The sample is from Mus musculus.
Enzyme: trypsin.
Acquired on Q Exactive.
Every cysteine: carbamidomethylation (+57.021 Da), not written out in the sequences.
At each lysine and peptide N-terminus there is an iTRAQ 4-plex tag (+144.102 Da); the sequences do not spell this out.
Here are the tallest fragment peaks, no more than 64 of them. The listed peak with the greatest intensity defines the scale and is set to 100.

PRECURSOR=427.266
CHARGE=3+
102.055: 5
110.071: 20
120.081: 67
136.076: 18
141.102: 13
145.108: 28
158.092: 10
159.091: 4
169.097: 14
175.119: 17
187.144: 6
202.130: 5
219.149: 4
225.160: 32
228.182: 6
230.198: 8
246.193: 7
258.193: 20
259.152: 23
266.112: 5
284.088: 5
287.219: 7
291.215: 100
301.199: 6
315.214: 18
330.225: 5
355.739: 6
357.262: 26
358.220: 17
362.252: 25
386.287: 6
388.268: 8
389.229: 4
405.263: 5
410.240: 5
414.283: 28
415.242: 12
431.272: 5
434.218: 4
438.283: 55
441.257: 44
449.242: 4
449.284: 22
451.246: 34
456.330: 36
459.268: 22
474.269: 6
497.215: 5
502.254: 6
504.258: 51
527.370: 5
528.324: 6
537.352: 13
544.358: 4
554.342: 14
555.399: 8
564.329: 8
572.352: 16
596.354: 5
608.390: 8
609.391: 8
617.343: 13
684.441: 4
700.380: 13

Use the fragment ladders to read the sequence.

The neutral mass calculated from the precursor m/z 427.266 and charge 3+ is 1278.776 Da.

From the C-terminus, the y series, with water plus one proton (19.018) as its origin:
y1 291.215: +272.197 = K(+144.10)
y2 362.252: +71.037 = A
y3 449.284: +87.032 = S
y4 596.354: +147.070 = F
From the last y ion to the whole peptide (MH+): 683.43 = a stretch that the mass alone does not identify

Starting from a proton (1.007), the b series reads from the N-terminus:
b1 258.193: +257.186 = L/I with the terminal +144.10
b2 357.262: +99.069 = V
b3 456.330: +99.068 = V
b4 555.399: +99.069 = V
b5 684.441: +129.042 = E

Spectrum assigned to LVVVEFSAK (calc. 1278.779 Da). Caveat: nothing in these steps tells L from I.

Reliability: confident
Fragment matches:
291.22	y1
362.25	y2
449.28	y3
596.35	y4
258.19	b1
357.26	b2
456.33	b3
555.40	b4
684.44	b5
431.27	y3-H2O
230.20	a1
102.06	E immonium
120.08	F immonium
145.11	intact tag